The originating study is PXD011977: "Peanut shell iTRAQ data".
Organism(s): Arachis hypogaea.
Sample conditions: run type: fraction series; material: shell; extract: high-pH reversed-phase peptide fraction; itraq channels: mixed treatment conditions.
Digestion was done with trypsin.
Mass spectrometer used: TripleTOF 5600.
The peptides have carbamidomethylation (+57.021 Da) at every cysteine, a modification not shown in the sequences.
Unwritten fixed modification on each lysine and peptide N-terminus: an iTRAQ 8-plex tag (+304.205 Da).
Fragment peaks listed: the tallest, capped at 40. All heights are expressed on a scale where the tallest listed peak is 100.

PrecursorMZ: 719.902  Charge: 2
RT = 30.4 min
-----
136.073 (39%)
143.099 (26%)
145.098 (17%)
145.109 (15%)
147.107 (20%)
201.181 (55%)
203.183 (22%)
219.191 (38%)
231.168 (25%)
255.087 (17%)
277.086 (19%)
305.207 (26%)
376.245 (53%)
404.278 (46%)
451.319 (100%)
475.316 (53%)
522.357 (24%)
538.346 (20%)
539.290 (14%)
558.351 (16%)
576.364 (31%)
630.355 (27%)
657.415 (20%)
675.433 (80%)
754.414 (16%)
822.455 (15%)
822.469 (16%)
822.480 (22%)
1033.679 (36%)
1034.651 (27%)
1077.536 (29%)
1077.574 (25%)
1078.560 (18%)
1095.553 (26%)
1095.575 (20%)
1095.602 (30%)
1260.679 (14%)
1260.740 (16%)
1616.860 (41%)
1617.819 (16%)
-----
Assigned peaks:
231.168 → y2 +LV
376.245 → b1 +A
475.316 → b2 +V
576.364 → b3 +T
675.433 → b4 +V
822.469 → b5 +M(+15.99)
1095.575 → b8 +EGS
558.351 → b3-H2O
657.415 → b4-H2O
Candidates: {"AVTVM(+15.99)EGSILV": "high, 99%"}
Modifications: oxidation on M5
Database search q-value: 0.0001
Neutral mass: 1437.789 Da